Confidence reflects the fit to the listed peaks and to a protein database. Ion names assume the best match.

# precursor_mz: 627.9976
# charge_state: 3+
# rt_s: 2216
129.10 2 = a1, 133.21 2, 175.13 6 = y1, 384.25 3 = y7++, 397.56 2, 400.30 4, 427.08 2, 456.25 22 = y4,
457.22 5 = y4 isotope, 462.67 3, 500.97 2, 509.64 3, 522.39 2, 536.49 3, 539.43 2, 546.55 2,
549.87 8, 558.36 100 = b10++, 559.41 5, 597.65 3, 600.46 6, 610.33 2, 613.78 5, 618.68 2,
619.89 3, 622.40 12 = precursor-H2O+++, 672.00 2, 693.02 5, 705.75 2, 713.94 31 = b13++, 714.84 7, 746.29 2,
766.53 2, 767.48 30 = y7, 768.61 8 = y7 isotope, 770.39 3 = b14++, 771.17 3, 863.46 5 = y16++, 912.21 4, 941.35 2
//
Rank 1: RASGERETLDPVDLPAR (90%)
Modified residues: none
Elemental formula: C78H132N26O28
Intensity explained: 71%
Cleavages seen: 5 of 16
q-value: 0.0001
Protein match: Proline--tRNA ligase (proS, A9W1L5)
Protein positions: 421-437
Taxon: Methylorubrum extorquens

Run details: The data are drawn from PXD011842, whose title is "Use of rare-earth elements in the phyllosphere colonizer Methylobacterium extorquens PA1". The analysed material came from Methylorubrum extorquens PA1. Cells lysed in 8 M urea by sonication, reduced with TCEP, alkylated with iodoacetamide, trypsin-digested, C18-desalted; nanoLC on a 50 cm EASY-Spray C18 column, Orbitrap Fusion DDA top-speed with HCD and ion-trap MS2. Recorded for this sample: strain: PA1; material: bacterial cells. Proteins were proteolysed with trypsin. Mass spectrometer Orbitrap Fusion, fragmentation HCD. MS2 resolution: low (0.5 m/z tolerance).